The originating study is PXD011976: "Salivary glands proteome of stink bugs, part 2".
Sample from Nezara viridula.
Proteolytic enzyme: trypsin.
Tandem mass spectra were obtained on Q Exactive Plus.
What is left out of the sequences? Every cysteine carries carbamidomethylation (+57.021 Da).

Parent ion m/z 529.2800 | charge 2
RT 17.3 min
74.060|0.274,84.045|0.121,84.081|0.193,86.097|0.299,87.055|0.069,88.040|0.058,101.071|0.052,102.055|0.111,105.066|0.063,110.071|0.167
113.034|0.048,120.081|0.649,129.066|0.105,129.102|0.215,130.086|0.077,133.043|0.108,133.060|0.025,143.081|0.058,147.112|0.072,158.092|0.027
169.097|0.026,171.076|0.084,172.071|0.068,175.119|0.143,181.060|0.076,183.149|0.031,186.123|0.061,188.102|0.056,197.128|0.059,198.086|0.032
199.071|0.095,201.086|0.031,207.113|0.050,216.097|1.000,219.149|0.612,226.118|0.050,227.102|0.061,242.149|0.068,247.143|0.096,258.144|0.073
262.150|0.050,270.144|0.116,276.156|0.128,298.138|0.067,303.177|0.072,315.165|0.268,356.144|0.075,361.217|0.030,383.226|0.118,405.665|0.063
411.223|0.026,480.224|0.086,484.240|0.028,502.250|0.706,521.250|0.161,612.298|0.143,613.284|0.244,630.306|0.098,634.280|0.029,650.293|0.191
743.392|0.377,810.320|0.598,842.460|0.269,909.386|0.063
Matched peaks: 147.112 -> y1 +K, 276.156 -> y2 +E, 502.250 -> y4 +PE, 630.306 -> y5 +Q, 743.392 -> y6 +L, 842.460 -> y7 +V, 216.097 -> b2 +TN, 315.165 -> b3 +V, 129.102 -> y1-H2O, 130.086 -> y1-NH3, 258.144 -> y2-H2O, 484.240 -> y4-H2O, 612.298 -> y5-H2O, 613.284 -> y5-NH3, 198.086 -> b2-H2O, 199.071 -> b2-NH3, 298.138 -> b3-NH3, 411.223 -> b4-NH3, 74.060 -> a1, 188.102 -> a2, 226.118 -> QP internal, 227.102 -> PE internal, 242.149 -> LQ internal, 356.144 -> PEE internal, 84.045 -> imm(E-H2O), 84.081 -> imm(K-NH3), 86.097 -> imm(L/I), 87.055 -> imm(N), 101.071 -> imm(Q), 102.055 -> imm(E)
Suggested sequence: TNVLQPEEK
Posterior probability: 99%
Also possible: n/a
Monoisotopic mass: 1056.5451 Da
Intensity explained: 56%
Bonds covered: 6 of 8
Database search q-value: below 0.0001
Protein: AAA+ ATPase domain-containing protein (NEZAVI_LOCUS6117, A0A9P0H5W6)
Species: Nezara viridula
Measured neutral mass: 1056.545 Da
Residues the ladder does not order: T1-N2, P6-E7